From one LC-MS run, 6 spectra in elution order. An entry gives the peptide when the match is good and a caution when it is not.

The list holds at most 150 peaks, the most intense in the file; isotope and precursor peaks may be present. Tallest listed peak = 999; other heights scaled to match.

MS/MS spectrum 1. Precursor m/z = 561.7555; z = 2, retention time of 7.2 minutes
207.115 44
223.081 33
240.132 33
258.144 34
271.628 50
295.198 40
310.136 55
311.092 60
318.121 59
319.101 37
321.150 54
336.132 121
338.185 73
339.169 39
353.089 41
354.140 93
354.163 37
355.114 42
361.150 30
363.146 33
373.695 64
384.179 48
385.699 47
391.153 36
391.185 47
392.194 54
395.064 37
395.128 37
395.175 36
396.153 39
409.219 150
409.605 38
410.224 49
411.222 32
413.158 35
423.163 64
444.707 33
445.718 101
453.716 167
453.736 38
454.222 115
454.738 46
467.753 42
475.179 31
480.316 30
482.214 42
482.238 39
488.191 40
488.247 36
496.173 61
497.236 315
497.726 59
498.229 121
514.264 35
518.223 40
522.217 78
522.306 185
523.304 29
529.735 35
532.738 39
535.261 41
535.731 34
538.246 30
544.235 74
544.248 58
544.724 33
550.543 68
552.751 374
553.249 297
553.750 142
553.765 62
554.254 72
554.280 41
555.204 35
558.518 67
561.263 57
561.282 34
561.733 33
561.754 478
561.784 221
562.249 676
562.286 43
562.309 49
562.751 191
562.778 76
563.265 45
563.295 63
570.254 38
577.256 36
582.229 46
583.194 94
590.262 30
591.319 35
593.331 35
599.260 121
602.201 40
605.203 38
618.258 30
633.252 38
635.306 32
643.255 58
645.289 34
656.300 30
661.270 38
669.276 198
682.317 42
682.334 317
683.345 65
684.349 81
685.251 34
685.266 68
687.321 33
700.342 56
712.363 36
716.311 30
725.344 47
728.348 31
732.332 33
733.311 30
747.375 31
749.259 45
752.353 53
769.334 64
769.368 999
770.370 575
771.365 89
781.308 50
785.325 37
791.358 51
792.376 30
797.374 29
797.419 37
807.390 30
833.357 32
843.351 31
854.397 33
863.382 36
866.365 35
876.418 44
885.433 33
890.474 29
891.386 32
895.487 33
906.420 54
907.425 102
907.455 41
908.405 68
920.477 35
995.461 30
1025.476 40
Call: ESHSC(pam)VAYR, 75%
What each peak is: 769.368 y(6), 770.370 y(6) iso1, 561.754 prec^2+, 552.751 prec-18^2+, 682.334 y(5), 497.236 y(8)^2+, 553.249 prec-18^2+ iso1, 453.716 y(7)^2+, 409.219 y(3), 553.750 prec-18^2+ iso2, 336.132 b(3)-18, 454.222 y(7)^2+ iso1, 354.140 b(3), 338.185 y(2), 554.254 prec-18^2+ iso3, 423.163 b(4)-18, 392.194 y(3)-17, 906.420 y(7), 410.224 y(3) iso1, 785.325 b(7), 444.707 y(7)-18^2+

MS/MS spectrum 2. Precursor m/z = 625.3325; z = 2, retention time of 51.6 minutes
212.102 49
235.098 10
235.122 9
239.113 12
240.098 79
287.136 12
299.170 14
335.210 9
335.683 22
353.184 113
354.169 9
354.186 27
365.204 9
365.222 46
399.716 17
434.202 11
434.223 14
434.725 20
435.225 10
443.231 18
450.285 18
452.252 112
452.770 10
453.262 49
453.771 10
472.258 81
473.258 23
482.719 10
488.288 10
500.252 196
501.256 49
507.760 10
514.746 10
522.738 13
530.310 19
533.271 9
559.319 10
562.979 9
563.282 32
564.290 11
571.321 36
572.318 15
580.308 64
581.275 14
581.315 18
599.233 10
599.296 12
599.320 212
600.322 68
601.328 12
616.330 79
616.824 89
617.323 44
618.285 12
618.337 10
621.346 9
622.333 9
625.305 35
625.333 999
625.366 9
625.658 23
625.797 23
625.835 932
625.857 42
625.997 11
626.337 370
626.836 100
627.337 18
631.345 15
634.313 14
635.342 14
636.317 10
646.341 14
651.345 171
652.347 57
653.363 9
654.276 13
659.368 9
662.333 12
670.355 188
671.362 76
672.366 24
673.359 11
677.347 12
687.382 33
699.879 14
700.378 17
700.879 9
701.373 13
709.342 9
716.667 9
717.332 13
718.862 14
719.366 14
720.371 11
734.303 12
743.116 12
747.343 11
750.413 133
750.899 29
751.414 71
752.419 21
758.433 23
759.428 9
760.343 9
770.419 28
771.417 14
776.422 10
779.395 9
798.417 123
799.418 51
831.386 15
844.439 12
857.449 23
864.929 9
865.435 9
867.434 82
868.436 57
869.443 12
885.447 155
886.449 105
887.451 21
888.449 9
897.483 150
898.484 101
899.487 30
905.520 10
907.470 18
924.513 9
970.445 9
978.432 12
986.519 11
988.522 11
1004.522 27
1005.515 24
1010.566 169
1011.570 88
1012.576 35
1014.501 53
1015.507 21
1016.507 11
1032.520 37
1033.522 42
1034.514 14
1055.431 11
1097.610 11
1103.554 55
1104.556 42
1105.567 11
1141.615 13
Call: QE(-h2o)LFVAQSFAK, 90%
Bonds covered: 9 of 10
What each peak is: 625.333 prec^2+, 599.320 b(5), 500.252 b(4), 670.355 b(6), 651.345 y(6), 1010.566 y(9), 885.447 b(8), 897.483 y(8), 750.413 y(7), 798.417 b(7), 353.184 b(3), 452.252 y(4), 886.449 b(8) iso1, 898.484 y(8) iso1, 616.824 prec-17^2+, 1011.570 y(9) iso1, 867.434 b(8)-18, 472.258 a(4), 616.330 prec-18^2+, 240.098 b(2), 671.362 b(6) iso1, 751.414 y(7) iso1, 600.322 b(5) iso1, 580.308 y(5), 652.347 y(6) iso1, 868.436 b(8)-18 iso1, 1103.554 b(10), 1014.501 b(9)-18, 799.418 b(7) iso1, 212.102 a(2), 501.256 b(4) iso1, 365.222 y(3), 617.323 prec-17^2+ iso1, 1104.556 b(10) iso1, 1033.522 b(9) iso1, 1032.520 b(9), 571.321 a(5), 1012.576 y(9) iso2, 563.282 y(5)-17, 899.487 y(8) iso2, 770.419 a(7), 354.186 b(3) iso1, 1004.522 a(9), 672.366 b(6) iso2, 857.449 a(8), 473.258 a(4) iso1, 752.419 y(7) iso2, 1015.507 b(9)-18 iso1, 887.451 b(8) iso2, 581.315 y(5) iso1, 299.170 int VAQ, 634.313 y(6)-17, 771.417 a(7) iso1, 601.328 b(5) iso2, 287.136 int AQS, 869.443 b(8)-18 iso2, 434.202 int AQSF, 1105.567 b(10) iso2, 564.290 y(5)-17 iso1, 1016.507 b(9)-18 iso2, 888.449 b(8) iso3

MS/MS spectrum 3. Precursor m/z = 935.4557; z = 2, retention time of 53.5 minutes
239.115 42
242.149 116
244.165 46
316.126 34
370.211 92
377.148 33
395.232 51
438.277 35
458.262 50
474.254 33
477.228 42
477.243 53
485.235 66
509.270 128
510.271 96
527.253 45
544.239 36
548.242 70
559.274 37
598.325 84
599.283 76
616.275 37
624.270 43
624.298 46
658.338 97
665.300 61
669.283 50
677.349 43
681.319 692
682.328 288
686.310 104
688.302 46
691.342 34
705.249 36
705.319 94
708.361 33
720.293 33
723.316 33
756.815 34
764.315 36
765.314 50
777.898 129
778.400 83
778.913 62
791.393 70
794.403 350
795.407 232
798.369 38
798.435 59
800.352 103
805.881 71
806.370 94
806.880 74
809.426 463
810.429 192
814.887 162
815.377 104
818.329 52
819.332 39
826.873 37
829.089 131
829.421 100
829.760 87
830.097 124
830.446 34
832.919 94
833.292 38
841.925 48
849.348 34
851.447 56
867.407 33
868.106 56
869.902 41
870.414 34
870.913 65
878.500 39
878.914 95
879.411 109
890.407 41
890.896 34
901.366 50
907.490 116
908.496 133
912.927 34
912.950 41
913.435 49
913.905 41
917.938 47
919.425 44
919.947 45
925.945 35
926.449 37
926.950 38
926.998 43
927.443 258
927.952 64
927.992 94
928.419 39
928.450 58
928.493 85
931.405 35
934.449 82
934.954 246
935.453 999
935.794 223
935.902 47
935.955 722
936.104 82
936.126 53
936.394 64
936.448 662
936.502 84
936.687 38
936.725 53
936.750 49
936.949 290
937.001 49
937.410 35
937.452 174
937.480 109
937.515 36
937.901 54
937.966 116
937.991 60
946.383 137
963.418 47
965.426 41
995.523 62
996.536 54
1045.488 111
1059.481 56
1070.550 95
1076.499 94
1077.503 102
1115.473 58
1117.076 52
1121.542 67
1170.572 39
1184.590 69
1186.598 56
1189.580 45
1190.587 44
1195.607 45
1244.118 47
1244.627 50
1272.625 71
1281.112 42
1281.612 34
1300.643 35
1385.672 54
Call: IQQN(deam)NSNYLLGDNFTK, 98%
Bonds covered: 13 of 15
What each peak is: 935.453 prec^2+, 935.955 prec^2+ iso1, 681.319 y(6), 794.403 y(7), 682.328 y(6) iso1, 795.407 y(7) iso1, 814.887 y(14)^2+, 946.383 b(8)-17, 908.496 y(8) iso1, 509.270 y(4), 907.490 y(8), 242.149 b(2), 879.411 y(15)^2+ iso1, 686.310 b(6), 800.352 b(7), 1077.503 b(9) iso1, 1070.550 y(9), 878.914 y(15)^2+, 1076.499 b(9), 806.370 y(14)-17^2+, 370.211 b(3), 599.283 b(5), 805.881 y(14)-18^2+, 1184.590 y(10), 485.235 b(4), 1059.481 b(9)-17, 1385.672 y(12), 395.232 y(3), 669.283 b(6)-17, 963.418 b(8), 624.298 y(5), 1189.580 b(10), 1190.587 b(10) iso1, 869.902 y(15)-18^2+, 316.126 int NSN, 377.148 int DNF

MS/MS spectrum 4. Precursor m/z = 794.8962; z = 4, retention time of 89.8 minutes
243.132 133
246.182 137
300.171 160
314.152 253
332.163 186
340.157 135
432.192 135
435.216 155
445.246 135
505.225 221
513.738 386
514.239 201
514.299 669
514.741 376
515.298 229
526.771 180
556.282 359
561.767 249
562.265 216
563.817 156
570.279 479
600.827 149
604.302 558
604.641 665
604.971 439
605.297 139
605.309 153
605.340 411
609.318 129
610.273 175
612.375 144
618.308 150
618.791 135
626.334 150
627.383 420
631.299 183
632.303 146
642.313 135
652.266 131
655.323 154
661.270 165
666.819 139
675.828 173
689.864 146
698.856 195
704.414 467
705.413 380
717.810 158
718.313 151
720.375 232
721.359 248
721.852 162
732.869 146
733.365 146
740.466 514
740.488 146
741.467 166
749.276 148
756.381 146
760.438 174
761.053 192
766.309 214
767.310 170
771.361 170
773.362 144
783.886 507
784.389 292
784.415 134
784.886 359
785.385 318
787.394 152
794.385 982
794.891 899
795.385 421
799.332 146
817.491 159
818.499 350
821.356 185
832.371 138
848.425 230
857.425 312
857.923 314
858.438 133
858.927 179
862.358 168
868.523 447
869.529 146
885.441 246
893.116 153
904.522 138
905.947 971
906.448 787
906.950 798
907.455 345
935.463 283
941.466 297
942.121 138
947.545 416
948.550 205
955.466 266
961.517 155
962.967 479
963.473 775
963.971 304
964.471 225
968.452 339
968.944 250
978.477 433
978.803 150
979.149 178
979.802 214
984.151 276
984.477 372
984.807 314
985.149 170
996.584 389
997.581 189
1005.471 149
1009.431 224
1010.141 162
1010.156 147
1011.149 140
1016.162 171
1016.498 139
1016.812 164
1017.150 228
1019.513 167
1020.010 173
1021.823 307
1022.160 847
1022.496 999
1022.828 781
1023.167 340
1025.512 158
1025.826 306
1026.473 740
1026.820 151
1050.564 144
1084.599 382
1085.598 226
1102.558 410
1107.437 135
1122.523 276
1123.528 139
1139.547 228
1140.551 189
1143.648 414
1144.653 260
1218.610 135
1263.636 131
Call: VNQEQE(me)HFLINPFGMMYHE(me)VTGSTLVK, 15%; or VNQE(me)QEHFLINPFGMMYHE(me)VTGSTLVK, 15%
Too few site-determining ions to place the modification firmly.
What each peak is for the leading candidate: 905.947 y(16)^2+, 794.891 prec^4+, 906.950 y(16)^2+ iso2, 906.448 y(16)^2+ iso1, 963.473 y(17)^2+ iso1, 1026.473 b(8), 604.641 y(16)^3+ iso1, 604.302 y(16)^3+, 783.886 y(14)^2+, 570.279 b(9)^2+, 962.967 y(17)^2+, 604.971 y(16)^3+ iso2, 947.545 y(9), 513.738 b(8)^2+, 1084.599 y(10), 784.886 y(14)^2+ iso2, 907.455 y(16)^2+ iso3, 785.385 y(14)^2+ iso3, 857.923 y(15)^2+ iso1, 857.425 y(15)^2+, 963.971 y(17)^2+ iso2, 784.389 y(14)^2+ iso1, 1122.523 b(9)-17, 561.767 b(9)-17^2+, 848.425 y(15)-18^2+, 1139.547 b(9), 1085.598 y(10) iso1, 964.471 y(17)^2+ iso3, 1009.431 b(8)-17, 505.225 b(8)-17^2+, 562.265 b(9)-17^2+ iso1, 948.550 y(9) iso1, 514.239 b(8)^2+ iso1, 1140.551 b(9) iso1, 1020.010 y(18)^2+ iso1, 862.358 b(7)-17, 1019.513 y(18)^2+, 605.309 y(16)^3+ iso3, 618.308 b(10)-17^2+, 689.864 y(12)^2+, 1123.528 b(9)-17 iso1, 246.182 y(2), 642.313 y(17)^3+

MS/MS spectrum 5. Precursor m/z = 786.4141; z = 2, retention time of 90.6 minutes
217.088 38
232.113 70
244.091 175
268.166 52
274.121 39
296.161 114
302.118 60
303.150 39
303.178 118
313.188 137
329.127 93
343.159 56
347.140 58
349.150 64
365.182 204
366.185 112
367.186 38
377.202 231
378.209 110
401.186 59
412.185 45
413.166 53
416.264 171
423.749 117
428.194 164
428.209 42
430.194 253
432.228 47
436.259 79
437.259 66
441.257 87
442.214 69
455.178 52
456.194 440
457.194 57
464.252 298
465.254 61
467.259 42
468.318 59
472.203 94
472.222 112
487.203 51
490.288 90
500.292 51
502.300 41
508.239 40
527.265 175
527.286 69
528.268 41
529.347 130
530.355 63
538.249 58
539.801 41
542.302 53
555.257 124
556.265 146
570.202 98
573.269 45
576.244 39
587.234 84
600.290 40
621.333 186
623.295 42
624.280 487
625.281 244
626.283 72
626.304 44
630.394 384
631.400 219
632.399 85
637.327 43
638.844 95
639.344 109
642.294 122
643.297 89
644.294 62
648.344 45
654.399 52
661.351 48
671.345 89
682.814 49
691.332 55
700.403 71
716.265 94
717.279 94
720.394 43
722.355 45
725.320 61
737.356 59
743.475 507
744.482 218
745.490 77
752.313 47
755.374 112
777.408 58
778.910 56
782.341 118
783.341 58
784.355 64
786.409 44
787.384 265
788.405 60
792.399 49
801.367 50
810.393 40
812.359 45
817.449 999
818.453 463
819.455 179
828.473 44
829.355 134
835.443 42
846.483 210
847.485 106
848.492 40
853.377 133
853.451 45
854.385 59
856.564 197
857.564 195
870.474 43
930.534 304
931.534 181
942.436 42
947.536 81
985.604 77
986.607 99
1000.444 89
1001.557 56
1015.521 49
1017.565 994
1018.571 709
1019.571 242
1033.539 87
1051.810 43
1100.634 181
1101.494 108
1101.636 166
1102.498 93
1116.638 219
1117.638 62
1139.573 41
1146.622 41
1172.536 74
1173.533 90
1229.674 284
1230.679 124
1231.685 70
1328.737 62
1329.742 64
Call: (pyro)-ELAC(cam)VSLPVMITEK, 75%
What each peak is: 817.449 y(7), 1017.565 y(9), 1018.571 y(9) iso1, 624.280 b(6)-18, 818.453 y(7) iso1, 456.194 b(4), 930.534 y(8), 625.281 b(6)-18 iso1, 1019.571 y(9) iso2, 377.202 y(3), 1116.638 y(10), 621.333 y(5), 931.534 y(8) iso1, 819.455 y(7) iso2, 527.265 a(5), 428.194 a(4), 555.257 b(5), 642.294 b(6), 296.161 b(3), 755.374 b(7), 378.209 y(3) iso1, 639.344 y(11)^2+ iso1, 638.844 y(11)^2+, 329.127 int C(cam)VS-18, 490.288 y(4), 643.297 b(6) iso1, 671.345 int PVMITE, 626.283 b(6)-18 iso2, 1117.638 y(10) iso1, 737.356 b(7)-18, 777.408 prec-18^2+, 347.140 int C(cam)VS, 457.194 b(4) iso1, 542.302 int PVMIT, 268.166 a(3), 786.409 prec^2+, 720.394 y(6), 528.268 a(5) iso1

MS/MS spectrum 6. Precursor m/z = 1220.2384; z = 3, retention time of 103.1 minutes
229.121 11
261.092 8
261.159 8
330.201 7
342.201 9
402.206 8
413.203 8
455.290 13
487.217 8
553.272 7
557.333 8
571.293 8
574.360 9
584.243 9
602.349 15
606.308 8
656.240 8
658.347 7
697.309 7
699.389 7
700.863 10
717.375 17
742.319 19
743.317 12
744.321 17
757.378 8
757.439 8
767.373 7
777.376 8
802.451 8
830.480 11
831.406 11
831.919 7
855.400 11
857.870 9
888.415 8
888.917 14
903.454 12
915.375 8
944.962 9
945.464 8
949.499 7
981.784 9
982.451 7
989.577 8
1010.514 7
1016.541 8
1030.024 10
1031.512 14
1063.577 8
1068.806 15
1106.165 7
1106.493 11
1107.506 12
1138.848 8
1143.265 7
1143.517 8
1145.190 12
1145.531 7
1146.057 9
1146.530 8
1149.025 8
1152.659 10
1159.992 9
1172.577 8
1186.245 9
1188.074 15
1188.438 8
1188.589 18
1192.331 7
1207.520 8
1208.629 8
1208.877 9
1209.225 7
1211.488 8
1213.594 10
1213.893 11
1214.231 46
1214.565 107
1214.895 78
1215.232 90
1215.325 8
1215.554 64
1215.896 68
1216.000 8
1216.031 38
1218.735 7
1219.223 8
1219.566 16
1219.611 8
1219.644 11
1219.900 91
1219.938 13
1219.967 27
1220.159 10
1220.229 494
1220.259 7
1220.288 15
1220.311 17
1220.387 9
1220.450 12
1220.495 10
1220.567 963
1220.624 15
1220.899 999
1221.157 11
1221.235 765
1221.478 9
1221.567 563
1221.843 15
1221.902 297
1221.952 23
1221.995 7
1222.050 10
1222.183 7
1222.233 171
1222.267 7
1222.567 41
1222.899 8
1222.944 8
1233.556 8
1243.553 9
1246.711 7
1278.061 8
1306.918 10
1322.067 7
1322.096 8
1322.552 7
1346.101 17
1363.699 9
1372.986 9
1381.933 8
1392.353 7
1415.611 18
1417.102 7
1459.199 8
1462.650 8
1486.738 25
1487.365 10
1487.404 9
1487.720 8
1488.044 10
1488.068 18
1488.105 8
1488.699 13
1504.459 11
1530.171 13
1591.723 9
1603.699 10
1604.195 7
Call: LDIIFDLWDVSNDSLLDQNELAHLISAMYDR with an aluminium ion in place of three protons (+23.958 Da); the site is not settled, 40%
What each peak is: 1214.565 prec-18^3+ iso1, 1215.232 prec-18^3+ iso3, 1214.895 prec-18^3+ iso2, 1214.231 prec-18^3+, 742.319 y(6), 1346.101 b(23)^2+, 717.375 b(6), 602.349 b(5), 888.917 y(15)^2+ iso1, 455.290 b(4), 743.317 y(6) iso1, 855.400 y(7), 229.121 b(2), 830.480 b(7), 700.863 y(12)-18^2+, 342.201 b(3), 574.360 a(5), 584.243 y(4), 944.962 y(16)^2+, 888.415 y(15)^2+, 1462.650 y(25)-18^2+, 1459.199 b(25)^2+, 1016.541 b(8), 1322.096 y(23)^2+, 945.464 y(16)^2+ iso1, 553.272 y(9)^2+

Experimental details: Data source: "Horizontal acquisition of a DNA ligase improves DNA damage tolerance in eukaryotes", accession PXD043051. Sample source (organism): Adineta vaga. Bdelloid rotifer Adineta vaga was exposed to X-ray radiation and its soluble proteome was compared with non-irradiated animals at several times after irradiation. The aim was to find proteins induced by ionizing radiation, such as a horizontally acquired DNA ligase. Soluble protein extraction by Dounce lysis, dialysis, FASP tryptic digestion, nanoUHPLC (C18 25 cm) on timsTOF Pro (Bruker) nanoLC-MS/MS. Recorded for this sample: material: whole animal soluble protein extract. Digestion protease: trypsin. Mass spectrometer: timsTOF Pro.